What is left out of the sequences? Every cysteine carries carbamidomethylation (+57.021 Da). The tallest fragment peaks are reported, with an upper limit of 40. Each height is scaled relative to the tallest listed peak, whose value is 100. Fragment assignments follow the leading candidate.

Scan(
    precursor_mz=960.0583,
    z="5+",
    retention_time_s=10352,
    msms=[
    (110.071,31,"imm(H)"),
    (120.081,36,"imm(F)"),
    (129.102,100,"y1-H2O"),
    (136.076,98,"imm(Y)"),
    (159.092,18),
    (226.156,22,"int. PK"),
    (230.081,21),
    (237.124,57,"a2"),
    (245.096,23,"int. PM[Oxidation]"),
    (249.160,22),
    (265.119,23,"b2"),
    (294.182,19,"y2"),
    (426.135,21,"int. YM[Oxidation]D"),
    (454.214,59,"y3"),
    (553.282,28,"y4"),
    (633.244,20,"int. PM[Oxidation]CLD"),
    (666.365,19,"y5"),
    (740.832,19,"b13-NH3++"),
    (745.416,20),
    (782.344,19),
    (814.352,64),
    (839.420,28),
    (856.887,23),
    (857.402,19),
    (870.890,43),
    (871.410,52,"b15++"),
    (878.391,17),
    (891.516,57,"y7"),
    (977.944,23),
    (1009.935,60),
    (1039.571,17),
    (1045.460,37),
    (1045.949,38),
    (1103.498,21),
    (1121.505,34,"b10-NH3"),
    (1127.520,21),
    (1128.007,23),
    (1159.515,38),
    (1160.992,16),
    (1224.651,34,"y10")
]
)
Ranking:
- TYLNGDHVTHPDFMLYDALDVVLYM[Oxidation]DPM[Oxidation]CLDAFPKLVCFK (prob. 0.50)
- TYLNGDHVTHPDFM[Oxidation]LYDALDVVLYMDPM[Oxidation]CLDAFPKLVCFK (prob. 0.05)
- TYLNGDHVTHPDFM[Oxidation]LYDALDVVLYM[Oxidation]DPMCLDAFPKLVCFK (prob. 0.05)
- something else (prob. 0.40)
The fragments leave the site open.

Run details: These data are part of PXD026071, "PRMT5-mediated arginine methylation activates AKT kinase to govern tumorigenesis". Taxonomy: Homo sapiens. Experimental condition: strain: HEK293T; material: cells; genotype: HA-AKT1 overexpression; time: 48 h post transfection; extract: HA immunoprecipitation, AKT1 gel band. For digestion, trypsin was used. Measured on Orbitrap Fusion Lumos (HCD).